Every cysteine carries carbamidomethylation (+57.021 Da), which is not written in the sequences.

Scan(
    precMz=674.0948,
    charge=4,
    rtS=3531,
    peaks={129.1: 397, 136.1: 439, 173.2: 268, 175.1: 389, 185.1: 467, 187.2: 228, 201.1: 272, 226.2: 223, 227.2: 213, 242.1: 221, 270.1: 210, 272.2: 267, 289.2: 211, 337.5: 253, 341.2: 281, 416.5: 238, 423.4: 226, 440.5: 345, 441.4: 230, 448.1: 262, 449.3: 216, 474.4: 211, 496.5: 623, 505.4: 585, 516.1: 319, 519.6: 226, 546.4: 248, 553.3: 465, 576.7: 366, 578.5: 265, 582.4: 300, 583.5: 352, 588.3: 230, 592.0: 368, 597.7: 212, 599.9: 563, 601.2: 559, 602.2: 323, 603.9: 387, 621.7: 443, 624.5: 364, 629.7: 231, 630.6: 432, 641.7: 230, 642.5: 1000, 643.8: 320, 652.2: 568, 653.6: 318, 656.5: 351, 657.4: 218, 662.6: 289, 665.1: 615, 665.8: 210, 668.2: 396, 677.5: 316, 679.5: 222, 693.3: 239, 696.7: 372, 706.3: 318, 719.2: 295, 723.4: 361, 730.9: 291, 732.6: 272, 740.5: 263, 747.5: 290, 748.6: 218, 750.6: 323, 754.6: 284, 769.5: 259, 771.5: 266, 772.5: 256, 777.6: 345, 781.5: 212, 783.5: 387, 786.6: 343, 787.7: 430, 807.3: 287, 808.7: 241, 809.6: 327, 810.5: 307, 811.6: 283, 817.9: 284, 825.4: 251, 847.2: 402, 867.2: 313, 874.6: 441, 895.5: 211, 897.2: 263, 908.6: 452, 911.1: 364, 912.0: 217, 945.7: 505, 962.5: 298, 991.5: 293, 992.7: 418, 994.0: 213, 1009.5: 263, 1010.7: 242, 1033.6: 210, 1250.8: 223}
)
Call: ILVHSGDSVTIQCPGAIASNPQDVSK (prob. 0.99)
Elemental formula: C114H189N33O40S
Share of listed intensity explained: 19%
Protein match: SAG-related sequence SRS25 (SRS25, S8FBZ9)
Protein positions: 44-69
Organism: Toxoplasma gondii
Observed mass: 2692.350 Da
What each peak is: 642.5 (y13^2) | 505.4 (b10^2) | 945.7 (y9) | 908.6 (b9) | 874.6 (y8) | 787.7 (y7) | 576.7 (y5) | 786.6 (y15^2) | 809.6 (b8) | 706.3 (b13^2) | 754.6 (b14^2) | 1009.5 (b10) | 769.5 (y7-18) | 337.5 (y6^2) | 1250.8 (b12)

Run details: The specimen is from Toxoplasma gondii. Cleaved with trypsin. Recorded on Orbitrap Eclipse. Expect fragment mass errors of up to 0.5 m/z.